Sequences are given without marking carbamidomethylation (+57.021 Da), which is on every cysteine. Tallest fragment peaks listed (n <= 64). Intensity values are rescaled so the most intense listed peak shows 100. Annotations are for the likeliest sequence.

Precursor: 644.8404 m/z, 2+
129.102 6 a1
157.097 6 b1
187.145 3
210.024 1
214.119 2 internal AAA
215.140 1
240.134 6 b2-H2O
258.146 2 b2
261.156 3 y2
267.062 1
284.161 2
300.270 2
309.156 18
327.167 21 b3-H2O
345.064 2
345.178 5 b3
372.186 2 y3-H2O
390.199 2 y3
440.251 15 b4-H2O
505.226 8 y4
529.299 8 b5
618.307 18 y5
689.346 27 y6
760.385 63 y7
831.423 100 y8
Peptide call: [Carbamyl]-LTSLAAALDENK, probable, 90%
PTMs: carbamylation on the N-terminus | Formula: C54H93N15O21 | Monoisotopic mass: 1287.6670 Da | Bond coverage: 10 of 11 | Source protein: Mitochondrial proton/calcium exchanger protein (LETM1, O95202) | Protein positions: 668-679 | Species: Homo sapiens | Observed mass: 1287.666 Da

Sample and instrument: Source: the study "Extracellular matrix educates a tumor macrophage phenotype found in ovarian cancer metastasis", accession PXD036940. Taxonomy: Homo sapiens. The sample: clinical group: ovarian cancer metastasis; extract: ECM enrichment, urea solubilization, trypsin digest. The peptides come from proteins digested with trypsin. Instrument | Q Exactive.